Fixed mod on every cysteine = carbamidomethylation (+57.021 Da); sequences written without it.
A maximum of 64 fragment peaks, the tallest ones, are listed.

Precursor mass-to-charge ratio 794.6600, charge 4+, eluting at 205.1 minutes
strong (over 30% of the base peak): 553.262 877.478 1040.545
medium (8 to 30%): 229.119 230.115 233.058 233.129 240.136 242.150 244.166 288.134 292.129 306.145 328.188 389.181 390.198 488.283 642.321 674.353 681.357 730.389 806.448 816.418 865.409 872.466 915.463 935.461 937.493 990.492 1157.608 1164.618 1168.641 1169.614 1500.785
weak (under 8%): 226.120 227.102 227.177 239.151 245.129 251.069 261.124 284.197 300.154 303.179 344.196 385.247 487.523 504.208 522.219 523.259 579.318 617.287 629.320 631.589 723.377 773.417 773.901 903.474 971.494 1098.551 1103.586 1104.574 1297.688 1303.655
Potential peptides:
#1 TDTGFLQ[+0.9840]TLGHNLFGIYQKYPVKYGEGK [35%]
#2 TDTGFLQTLGHN[+0.9840]LFGIYQKYPVKYGEGK [30%]
#3 TDTGFLQTLGHNLFGIYQKYPVKYGEGK picked at isotope +1 [15%]
#4 TDTGFLQTLGHNLFGIYQ[+0.9840]KYPVKYGEGK [10%]
Protein match: Intelectin-1 (ITLN1, Q8WWA0)
Protein positions: 171-198
Protein's organism: Homo sapiens
Observed mass: 3174.611 Da
Peak labels, taking the likeliest candidate: int(TGF-H2O) = 288.134, int(TGF) = 306.145, y4 = 390.198, b5-H2O = 504.208, b5 = 522.219, y5 = 553.262, b6-H2O = 617.287, int(PVKYGE) = 674.353, y6 = 681.357, y12^2 = 730.389, y8 = 877.478, y9 = 1040.545, y10 = 1168.641, b23-NH3^2 = 1303.655

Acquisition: The origin of the sample is Homo sapiens. The sample was digested using trypsin. Fragmentation = HCD.